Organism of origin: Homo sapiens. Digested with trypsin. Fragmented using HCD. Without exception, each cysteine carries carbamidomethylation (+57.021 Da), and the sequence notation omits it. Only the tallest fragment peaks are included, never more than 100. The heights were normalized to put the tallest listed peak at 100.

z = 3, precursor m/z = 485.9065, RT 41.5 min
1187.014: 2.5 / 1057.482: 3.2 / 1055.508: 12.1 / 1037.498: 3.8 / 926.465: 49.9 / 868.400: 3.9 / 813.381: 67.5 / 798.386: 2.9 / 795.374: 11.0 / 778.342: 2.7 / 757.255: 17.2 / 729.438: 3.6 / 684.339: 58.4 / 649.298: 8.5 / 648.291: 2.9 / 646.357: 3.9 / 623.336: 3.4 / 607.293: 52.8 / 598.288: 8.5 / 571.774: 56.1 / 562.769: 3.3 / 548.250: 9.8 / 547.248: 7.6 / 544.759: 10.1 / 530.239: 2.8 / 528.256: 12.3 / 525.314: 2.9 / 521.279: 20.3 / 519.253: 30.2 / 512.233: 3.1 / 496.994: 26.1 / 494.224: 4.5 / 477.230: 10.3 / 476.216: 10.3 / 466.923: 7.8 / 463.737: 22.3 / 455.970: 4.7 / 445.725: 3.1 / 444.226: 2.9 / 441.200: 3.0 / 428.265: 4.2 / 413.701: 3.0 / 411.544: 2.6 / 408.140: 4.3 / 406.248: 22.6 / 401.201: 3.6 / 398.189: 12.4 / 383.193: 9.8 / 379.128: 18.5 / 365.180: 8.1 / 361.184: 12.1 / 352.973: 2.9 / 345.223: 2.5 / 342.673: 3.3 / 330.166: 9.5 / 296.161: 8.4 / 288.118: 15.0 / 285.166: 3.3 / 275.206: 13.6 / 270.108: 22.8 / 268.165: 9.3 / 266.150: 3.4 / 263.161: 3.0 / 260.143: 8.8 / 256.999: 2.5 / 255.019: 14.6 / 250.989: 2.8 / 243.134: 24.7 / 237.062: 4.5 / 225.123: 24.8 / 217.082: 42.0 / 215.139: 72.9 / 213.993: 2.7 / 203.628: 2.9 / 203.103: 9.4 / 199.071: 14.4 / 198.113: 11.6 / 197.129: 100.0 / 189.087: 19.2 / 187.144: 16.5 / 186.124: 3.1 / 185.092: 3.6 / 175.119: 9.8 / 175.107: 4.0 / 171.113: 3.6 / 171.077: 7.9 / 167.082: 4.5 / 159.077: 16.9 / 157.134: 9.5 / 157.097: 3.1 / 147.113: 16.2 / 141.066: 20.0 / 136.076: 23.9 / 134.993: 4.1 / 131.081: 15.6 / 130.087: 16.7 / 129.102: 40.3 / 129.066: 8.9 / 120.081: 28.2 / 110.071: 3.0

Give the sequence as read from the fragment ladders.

For precursor m/z 485.9065 and charge 3+: neutral mass 1454.698 Da.

From the C-terminus, the y series, with water plus one proton (19.018) as its origin:
y1 147.113: +128.095 = K
y2 275.206: +128.093 = K
y3 406.248: +131.042 = M
y4 521.279: +115.031 = D
y5 684.339: +163.060 = Y
y6 813.381: +129.042 = E
y7 926.465: +113.084 = L/I
y8 1055.508: +129.043 = E
Remainder from the last y ion to MH+: 400.20 = an unread stretch

The b-ion series, read from the N-terminus, with a start of 1.007 (one proton):
b2 243.134: +242.127 = possibly E + L/I, or K + N (order not shown)
b4 401.201: +158.067 = possibly A + S, or G + T (order not shown)

That gives {242.127}{158.067}ELEYDMKK; these steps do not settle the rest. I and L are not distinguished.

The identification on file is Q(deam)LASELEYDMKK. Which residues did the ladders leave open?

242.127: Q(deam)L, 242.127 by calculation
158.067: AS, 158.069 by calculation
Peptide mass: 1454.696 Da (calculated).

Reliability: 99%
Matched peaks: 147.113 (y1) | 275.206 (y2) | 406.248 (y3) | 203.628 (y3²⁺) | 521.279 (y4) | 684.339 (y5) | 342.673 (y5²⁺) | 813.381 (y6) | 926.465 (y7) | 463.737 (y7²⁺) | 1055.508 (y8) | 528.256 (y8²⁺) | 571.774 (y9²⁺) | 607.293 (y10²⁺) | 243.134 (b2) | 401.201 (b4) | 129.102 (y1-H2O) | 130.087 (y1-NH3) | 795.374 (y6-H2O) | 398.189 (y6-H2O²⁺) | 1037.498 (y8-H2O) | 519.253 (y8-H2O²⁺) | 562.769 (y9-H2O²⁺) | 598.288 (y10-H2O²⁺) | 225.123 (b2-H2O) | 296.161 (b3-H2O) | 383.193 (b4-H2O) | 512.233 (b5-H2O) | 215.139 (a2) | 131.081 (internal AS-CO) | 141.066 (internal AS-H2O) | 159.077 (internal AS) | 189.087 (internal SE-CO) | 199.071 (internal SE-H2O) | 217.082 (internal SE) | 260.143 (internal MK) | 270.108 (internal ASE-H2O) | 288.118 (internal ASE) | 330.166 (internal SEL) | 408.140 (internal EYD) | 136.076 (imm Y)